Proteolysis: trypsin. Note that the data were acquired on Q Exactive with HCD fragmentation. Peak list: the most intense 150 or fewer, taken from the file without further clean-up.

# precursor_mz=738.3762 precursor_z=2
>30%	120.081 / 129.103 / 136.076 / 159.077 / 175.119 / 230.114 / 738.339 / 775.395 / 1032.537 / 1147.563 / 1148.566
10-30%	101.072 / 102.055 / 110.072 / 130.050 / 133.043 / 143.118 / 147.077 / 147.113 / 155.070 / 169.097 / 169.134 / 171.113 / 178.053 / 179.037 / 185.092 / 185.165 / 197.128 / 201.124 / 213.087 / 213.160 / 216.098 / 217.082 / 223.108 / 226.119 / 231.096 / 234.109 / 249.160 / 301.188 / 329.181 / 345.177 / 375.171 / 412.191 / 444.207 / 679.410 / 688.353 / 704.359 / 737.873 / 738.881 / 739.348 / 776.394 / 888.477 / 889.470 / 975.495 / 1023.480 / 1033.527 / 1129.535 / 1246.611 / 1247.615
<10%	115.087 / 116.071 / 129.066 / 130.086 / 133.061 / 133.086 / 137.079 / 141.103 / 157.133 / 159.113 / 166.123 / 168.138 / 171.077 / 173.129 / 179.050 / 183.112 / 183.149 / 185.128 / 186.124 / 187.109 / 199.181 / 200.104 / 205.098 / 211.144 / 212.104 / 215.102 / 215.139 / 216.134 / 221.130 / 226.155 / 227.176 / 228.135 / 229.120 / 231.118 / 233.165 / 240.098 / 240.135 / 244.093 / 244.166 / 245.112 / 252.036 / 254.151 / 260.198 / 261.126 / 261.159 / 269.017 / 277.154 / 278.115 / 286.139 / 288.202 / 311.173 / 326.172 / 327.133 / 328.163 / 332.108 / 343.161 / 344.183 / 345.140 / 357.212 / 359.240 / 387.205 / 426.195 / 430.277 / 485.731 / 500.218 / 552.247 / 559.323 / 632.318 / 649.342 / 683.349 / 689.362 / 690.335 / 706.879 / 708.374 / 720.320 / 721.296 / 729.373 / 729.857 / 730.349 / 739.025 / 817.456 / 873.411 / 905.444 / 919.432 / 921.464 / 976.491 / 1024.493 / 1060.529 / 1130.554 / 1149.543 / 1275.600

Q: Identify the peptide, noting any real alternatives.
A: TGAVDGSLSEEAALR, 0.99

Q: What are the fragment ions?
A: 102.055 -> immonium E; 159.077 -> b2; 175.119 -> y1; 212.104 -> b3-H2O; 228.135 -> int(GAV); 230.114 -> b3; 231.118 -> b3 iso1; 286.139 -> int(AVD); 288.202 -> y2; 301.188 -> a4; 311.173 -> b4-H2O; 329.181 -> b4; 343.161 -> int(GAVD); 345.177 -> int(GSLS); 359.240 -> y3; 426.195 -> b5-H2O; 430.277 -> y4; 444.207 -> b5; 559.323 -> y5; 688.353 -> y6; 689.362 -> y6 iso1; 729.373 -> parent-H2O++; 729.857 -> parent-NH3++; 775.395 -> y7; 776.394 -> y7 iso1; 888.477 -> y8; 975.495 -> y9; 976.491 -> y9 iso1; 1032.537 -> y10; 1129.535 -> y11-H2O; 1147.563 -> y11; 1148.566 -> y11 iso1; 1246.611 -> y12; 1247.615 -> y12 iso1

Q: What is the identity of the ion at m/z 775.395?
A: mz=775.395; ion=y7; description=the last 7 residues (SEEAALR), charge 1+

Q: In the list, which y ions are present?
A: y1, y2, y3, y4, y5, y6, y7, y8, y9, y10, y11 and y12.

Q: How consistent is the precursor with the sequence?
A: Compared with the calculated m/z (738.3705), the error amounts to +7.8 ppm.